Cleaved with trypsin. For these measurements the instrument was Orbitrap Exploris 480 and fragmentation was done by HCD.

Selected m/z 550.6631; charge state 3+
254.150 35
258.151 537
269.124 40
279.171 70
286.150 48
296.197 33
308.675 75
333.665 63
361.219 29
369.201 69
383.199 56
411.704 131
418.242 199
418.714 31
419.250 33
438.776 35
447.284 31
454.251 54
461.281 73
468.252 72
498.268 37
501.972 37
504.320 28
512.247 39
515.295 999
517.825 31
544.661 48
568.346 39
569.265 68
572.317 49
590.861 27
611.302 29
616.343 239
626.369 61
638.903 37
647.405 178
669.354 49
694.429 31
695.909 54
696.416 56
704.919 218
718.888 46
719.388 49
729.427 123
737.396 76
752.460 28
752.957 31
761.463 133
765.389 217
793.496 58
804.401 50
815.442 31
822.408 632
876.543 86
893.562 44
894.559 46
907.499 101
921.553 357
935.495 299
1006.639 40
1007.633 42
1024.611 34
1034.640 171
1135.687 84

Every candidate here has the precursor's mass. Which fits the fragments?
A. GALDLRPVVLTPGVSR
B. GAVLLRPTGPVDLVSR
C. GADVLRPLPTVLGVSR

Selected: A, GALDLRPVVLTPGVSR. Matched b and y ions: 19 for A, 2 for B and 3 for C.

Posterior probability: 0.99
Fragment ions: 254.150 = int(PGV), 258.151 = y5^2, 296.197 = int(PVV), 308.675 = y6^2, 361.219 = y3, 418.242 = y4, 461.281 = b9^2, 498.268 = y5-NH3, 515.295 = y5, 517.825 = b10^2, 544.661 = precursor-H2O^3, 568.346 = b11^2, 590.861 = y11^2, 616.343 = y6, 626.369 = b6, 647.405 = y12^2, 695.909 = y13-H2O^2, 696.416 = y13-H2O^2 isotope, 704.919 = y13^2, 729.427 = y7, 752.460 = y14-H2O^2, 752.957 = y14-H2O^2 isotope, 761.463 = y14^2, 893.562 = a9, 894.559 = a9 isotope, 921.553 = b9, 1006.639 = a10, 1024.611 = y10, 1034.640 = b10, 1135.687 = b11